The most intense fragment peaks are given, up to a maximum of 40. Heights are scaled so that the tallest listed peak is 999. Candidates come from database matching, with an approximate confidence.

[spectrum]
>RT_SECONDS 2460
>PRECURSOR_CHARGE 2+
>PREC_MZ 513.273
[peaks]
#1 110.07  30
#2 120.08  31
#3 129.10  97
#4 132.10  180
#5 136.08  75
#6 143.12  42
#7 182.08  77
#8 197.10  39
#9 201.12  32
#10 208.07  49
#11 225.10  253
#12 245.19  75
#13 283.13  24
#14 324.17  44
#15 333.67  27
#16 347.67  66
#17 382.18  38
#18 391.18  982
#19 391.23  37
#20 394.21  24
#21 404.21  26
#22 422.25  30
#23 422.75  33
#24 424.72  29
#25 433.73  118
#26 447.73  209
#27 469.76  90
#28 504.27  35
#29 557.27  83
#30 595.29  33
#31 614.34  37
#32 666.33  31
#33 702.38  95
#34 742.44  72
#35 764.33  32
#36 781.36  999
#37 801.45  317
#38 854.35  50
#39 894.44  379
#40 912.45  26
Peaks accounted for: 132.10 -> y1; 245.19 -> y2; 702.38 -> y6; 801.45 -> y7; 469.76 -> y8(2+); 225.10 -> b2; 324.17 -> b3; 595.29 -> b5; 666.33 -> b6; 333.67 -> b6(2+); 781.36 -> b7; 391.18 -> b7(2+); 894.44 -> b8; 447.73 -> b8(2+); 764.33 -> b7-17; 382.18 -> b7-18(2+); 197.10 -> a2; 504.27 -> parent-18(2+); 110.07 -> H immonium
Interpretation: SHVRDADLL
Certainty: confident
Mods: none
Monoisotopic mass: 1024.5302 Da
Intensity explained: 79%
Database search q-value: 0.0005
From protein: EH domain-binding protein 1-like protein 1 (EHBP1L1, Q8N3D4)
Protein positions: 1275-1283

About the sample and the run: The specimen is from Homo sapiens. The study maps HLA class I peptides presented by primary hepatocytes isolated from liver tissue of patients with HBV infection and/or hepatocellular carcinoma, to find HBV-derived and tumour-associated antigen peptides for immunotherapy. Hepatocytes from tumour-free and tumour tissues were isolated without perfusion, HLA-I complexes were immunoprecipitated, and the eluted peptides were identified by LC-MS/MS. Recorded for this sample: extract: HLA-I bound peptides (immunoprecipitation). Measurement was carried out with no protease digestion. MS/MS on Orbitrap Fusion Lumos, fragmentation by HCD.